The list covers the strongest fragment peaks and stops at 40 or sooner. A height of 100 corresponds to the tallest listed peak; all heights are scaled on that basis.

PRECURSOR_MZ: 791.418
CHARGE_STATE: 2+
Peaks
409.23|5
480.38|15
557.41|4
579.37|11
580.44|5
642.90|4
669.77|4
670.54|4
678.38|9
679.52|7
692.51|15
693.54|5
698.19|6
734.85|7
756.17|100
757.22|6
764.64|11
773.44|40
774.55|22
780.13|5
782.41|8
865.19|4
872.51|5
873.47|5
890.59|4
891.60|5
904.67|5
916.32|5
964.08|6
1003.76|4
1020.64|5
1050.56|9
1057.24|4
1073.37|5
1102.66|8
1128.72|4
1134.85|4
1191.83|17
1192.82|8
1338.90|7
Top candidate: TAAFGDDIVIVAAYR
Confidence: almost certain, 99%
Also possible: none
Modified residues: none; Share of listed intensity explained: 43%; Bond coverage: 8 of 14; Measured neutral mass: 1580.821 Da; Order taken from the database: T1-A3, I8-V9, A13-R15
Annotated peaks: {"773.44": "b8-H2O", "1191.83": "y11", "692.51": "y6", "480.38": "y4", "579.37": "y5", "678.38": "b7", "1192.82": "y11 M+1", "782.41": "p-H2O++", "1102.66": "b11", "1338.90": "y12", "693.54": "y6 M+1", "580.44": "y5 M+1", "409.23": "y3", "873.47": "b9-NH3", "872.51": "b9-H2O", "904.67": "y8", "890.59": "b9", "1134.85": "y10"}

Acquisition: Organism(s): Populus tremula x Populus alba. Conditions of this sample: strain: INRA 717-1B4; material: leaf; extract: chitin bead affinity pull-down, SDS-PAGE gel slice in-gel tryptic digest. Protease used: trypsin. Tandem mass spectra were obtained on LTQ Orbitrap Velos. Fragment tolerance: 0.5 m/z.